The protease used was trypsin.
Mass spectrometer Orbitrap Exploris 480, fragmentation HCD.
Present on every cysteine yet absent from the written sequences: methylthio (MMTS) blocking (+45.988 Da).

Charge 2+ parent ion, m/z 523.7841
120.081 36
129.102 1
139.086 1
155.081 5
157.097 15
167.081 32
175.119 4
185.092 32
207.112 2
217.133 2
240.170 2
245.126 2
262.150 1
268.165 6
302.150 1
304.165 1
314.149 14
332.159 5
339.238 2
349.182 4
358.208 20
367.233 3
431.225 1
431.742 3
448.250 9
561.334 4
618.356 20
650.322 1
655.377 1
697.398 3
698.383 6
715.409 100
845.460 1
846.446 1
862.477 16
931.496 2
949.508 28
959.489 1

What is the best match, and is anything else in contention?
{"PSFPGIVSSR": "99%"}

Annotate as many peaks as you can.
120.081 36 F immonium
129.102 1 unassigned
139.086 1 unassigned
155.081 5 internal PG
157.097 15 a2
167.081 32 b2-H2O
175.119 4 y1
185.092 32 b2
207.112 2 unassigned
217.133 2 unassigned
240.170 2 unassigned
245.126 2 y2-NH3
262.150 1 y2
268.165 6 internal PGI
302.150 1 internal FPG
304.165 1 a3
314.149 14 b3-H2O
332.159 5 b3
339.238 2 unassigned
349.182 4 y3
358.208 20 y7^2+
367.233 3 internal PGIV
431.225 1 y4-NH3
431.742 3 y8^2+
448.250 9 y4
561.334 4 y5
618.356 20 y6
650.322 1 unassigned
655.377 1 unassigned
697.398 3 y7-H2O
698.383 6 b7
715.409 100 y7
845.460 1 unassigned
846.446 1 unassigned
862.477 16 y8
931.496 2 y9-H2O
949.508 28 y9
959.489 1 unassigned

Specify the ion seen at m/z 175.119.
Identity of m/z 175.119: y1 - the last residue (R), charge 1+.

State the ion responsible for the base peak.
m/z 715.409: y7, the last 7 residues (PGIVSSR), charge 1+.

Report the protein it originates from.
Lipoyl-binding domain-containing protein (AXG93_2210s1080, A0A176VWN7), residues 278 to 287.